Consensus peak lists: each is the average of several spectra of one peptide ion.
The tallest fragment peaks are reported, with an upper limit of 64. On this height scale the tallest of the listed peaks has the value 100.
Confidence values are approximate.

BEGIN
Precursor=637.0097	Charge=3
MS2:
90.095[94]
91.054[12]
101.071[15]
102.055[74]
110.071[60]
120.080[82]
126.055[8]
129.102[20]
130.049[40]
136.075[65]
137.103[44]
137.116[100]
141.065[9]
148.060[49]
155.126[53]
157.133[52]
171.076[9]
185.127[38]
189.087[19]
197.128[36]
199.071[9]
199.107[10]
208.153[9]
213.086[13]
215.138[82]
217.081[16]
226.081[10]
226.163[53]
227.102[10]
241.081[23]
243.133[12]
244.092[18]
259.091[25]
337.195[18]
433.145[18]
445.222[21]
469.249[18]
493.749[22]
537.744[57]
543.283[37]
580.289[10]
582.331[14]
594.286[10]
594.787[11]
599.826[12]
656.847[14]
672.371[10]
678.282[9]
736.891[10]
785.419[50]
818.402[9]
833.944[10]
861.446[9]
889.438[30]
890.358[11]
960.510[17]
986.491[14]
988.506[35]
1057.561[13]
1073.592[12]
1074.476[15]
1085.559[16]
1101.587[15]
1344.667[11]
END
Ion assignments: y1+ +K(+8) at 155.126, y2+ +A at 226.163, y4+ +NE at 469.249, y5+ +I at 582.331, y13++ at 672.371, y14++ +E at 736.891, y15++ +P at 785.419, y16++ +P at 833.944, b2+ +EL at 243.133, y1-H2O+ at 137.116, y2-H2O+ at 208.153, y3-H2O+ at 337.195, a1+ at 102.055, a2+ at 215.138
Possible identities:
- ELPPEER(+10)PAAGAVINEAK(+8)	confident, 99%
Modified residues: a heavy SILAC label on R7 and a heavy SILAC label on K18
Theoretical neutral mass: 1908.0072 Da
Explained intensity: 30%
Bond coverage: 8 of 17
Protein match: Phenylalanine--tRNA ligase alpha subunit (pheS, P08312)
Taxon: Escherichia coli

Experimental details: Sample origin: Escherichia coli. How were the ions fragmented? By HCD.